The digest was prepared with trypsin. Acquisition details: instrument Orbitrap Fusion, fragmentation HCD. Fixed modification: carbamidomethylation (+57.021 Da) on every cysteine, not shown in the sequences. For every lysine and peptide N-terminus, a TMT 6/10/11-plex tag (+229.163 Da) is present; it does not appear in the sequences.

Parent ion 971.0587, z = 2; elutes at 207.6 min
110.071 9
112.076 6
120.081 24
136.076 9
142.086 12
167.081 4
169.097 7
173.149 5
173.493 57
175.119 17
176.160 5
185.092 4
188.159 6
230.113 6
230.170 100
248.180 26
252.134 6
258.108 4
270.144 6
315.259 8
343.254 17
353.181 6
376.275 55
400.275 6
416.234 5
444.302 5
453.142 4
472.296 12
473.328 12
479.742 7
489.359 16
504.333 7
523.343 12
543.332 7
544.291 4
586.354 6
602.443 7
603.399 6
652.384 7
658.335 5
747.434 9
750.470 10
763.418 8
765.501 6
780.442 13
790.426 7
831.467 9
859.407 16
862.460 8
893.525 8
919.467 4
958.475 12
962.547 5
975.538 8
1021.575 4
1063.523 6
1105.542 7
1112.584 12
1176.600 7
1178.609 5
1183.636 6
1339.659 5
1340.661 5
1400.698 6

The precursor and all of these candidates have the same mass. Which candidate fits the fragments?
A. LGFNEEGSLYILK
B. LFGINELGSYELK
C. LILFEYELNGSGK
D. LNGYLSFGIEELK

Select A (LGFNEEGSLYILK).

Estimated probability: 99%
What each peak is: 120.081 [F immonium], 136.076 [Y immonium], 230.170 [tag ion], 315.259 [a1], 343.254 [b1], 376.275 [y1], 400.275 [b2], 489.359 [y2], 602.443 [y3], 765.501 [y4], 790.426 [b5], 919.467 [b6], 958.475 [b7-H2O], 962.547 [parent-NH3²⁺], 1063.523 [b8], 1176.600 [b9], 1339.659 [b10], 1340.661 [b10 iso1]